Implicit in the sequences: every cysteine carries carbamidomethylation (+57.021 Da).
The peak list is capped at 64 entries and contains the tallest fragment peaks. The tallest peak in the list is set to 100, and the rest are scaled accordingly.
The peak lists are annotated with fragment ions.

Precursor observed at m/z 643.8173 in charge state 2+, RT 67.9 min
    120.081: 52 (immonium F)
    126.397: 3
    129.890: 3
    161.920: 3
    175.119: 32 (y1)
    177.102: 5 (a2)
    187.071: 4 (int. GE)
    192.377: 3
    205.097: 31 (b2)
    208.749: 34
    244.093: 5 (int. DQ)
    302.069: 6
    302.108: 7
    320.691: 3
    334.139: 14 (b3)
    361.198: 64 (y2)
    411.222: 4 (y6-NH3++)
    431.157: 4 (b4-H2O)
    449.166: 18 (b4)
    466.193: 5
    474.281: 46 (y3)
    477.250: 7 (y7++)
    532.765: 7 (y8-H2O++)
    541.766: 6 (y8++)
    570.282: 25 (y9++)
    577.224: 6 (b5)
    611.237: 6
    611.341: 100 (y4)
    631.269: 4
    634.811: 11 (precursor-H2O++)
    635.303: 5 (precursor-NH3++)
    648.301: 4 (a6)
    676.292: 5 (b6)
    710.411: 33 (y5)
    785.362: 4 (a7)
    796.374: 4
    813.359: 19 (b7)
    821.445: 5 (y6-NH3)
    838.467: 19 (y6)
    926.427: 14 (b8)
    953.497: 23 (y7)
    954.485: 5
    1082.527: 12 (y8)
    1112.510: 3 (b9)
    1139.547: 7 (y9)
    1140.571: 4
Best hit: FGEDQVHIWR (99%)
PTMs: none
Chemical formula: C59H83N17O16
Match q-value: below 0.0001
From protein: 2,3-bisphosphoglycerate-dependent phosphoglycerate mutase (gpmA, A0A3S6QQX4)
Residues: 105-114
Organism: Liquorilactobacillus hordei
Order not shown by the fragments: none

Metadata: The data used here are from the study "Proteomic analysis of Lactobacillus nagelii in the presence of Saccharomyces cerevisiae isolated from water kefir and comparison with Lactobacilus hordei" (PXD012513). Recorded for this sample: organism: Liquorilactobacillus hordei; strain: TMW 1.1822; material: whole culture cells; treatment: none (single culture); time: 10 hour; medium: water kefir medium. Protein cleavage by trypsin. The peptide ions were fragmented by HCD; the mass spectrometer was Q Exactive HF.